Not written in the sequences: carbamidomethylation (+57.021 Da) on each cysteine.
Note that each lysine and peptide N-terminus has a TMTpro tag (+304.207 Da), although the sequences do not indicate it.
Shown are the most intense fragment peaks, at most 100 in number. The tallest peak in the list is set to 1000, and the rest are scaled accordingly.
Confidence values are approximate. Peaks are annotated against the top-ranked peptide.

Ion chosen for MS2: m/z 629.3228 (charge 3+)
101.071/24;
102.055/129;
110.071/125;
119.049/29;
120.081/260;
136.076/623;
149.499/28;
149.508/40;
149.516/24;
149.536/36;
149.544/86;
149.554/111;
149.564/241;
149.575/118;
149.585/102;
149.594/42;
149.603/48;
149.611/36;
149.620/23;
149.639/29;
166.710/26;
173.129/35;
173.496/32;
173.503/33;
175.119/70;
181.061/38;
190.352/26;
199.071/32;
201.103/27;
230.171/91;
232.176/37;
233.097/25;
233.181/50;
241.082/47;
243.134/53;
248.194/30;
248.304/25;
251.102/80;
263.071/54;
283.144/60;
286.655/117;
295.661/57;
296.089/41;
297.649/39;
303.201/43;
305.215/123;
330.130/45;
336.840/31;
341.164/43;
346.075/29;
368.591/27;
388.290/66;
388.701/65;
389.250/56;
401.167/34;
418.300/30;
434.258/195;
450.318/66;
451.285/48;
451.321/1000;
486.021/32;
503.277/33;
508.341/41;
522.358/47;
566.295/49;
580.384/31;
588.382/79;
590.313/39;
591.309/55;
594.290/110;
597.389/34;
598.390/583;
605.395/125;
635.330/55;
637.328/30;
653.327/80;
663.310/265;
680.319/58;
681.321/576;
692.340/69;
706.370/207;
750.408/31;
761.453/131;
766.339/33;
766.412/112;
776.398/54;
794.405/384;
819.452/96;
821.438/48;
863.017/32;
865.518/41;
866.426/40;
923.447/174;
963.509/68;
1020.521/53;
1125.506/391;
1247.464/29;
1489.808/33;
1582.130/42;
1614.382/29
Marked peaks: {"y1": 451.321, "y2": 598.390, "y3": 761.453, "y5": 963.509, "b1": 434.258, "b2": 594.290, "b3": 681.321, "b4": 794.405, "b5": 923.447, "b7": 1125.506, "b3-H2O": 663.310, "b4-H2O": 776.398, "a2": 566.295, "a3": 653.327, "a4": 766.412, "internal LE": 243.134, "immonium E": 102.055, "immonium F": 120.081, "immonium Y": 136.076, "cleaved tag": 305.215}
Peptide call: ECSLESDYFK (prob. 99%)
Modifications: only the fixed ones
Precursor mass error: +2.2 ppm
Backbone bonds with an ion: 8 of 9
Residues the ladder does not order: S6-D7

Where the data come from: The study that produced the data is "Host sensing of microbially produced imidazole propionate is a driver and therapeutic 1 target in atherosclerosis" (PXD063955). Organism of origin: Mus musculus. The protease here was trypsin. Instrument: Orbitrap Fusion; fragmentation: HCD.